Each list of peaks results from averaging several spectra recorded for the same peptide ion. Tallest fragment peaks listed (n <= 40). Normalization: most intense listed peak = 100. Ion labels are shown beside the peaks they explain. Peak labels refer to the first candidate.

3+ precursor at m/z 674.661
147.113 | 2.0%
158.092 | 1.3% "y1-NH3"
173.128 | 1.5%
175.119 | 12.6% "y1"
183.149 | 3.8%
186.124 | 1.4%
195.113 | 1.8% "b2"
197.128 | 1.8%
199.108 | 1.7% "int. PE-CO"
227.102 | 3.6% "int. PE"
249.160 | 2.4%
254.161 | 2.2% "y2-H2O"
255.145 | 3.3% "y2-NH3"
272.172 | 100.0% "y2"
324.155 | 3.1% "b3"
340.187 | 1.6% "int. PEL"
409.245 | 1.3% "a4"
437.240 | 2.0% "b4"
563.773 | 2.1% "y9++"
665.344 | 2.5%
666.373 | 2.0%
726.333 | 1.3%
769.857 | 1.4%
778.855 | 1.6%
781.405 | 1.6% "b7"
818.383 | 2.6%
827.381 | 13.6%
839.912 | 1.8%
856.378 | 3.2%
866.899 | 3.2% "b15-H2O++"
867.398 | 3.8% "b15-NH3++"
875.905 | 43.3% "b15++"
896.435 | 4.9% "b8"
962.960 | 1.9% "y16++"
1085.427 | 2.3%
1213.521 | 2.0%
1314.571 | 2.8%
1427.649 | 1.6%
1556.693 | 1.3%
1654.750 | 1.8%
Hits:
1. PPELTKDDERYPGHDPR, high
Modifications: none
Calculated monoisotopic mass: 2020.9603 Da
Explained intensity: 78%
Cleavages seen: 8 of 16
Source protein: 2,3-bisphosphoglycerate-dependent phosphoglycerate mutase (gpmA, P62707)
Organism: Escherichia coli
Stretches of unproven order: T5-D7, E9-D15

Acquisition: The sample originates from Escherichia coli. Ions fragmented via HCD.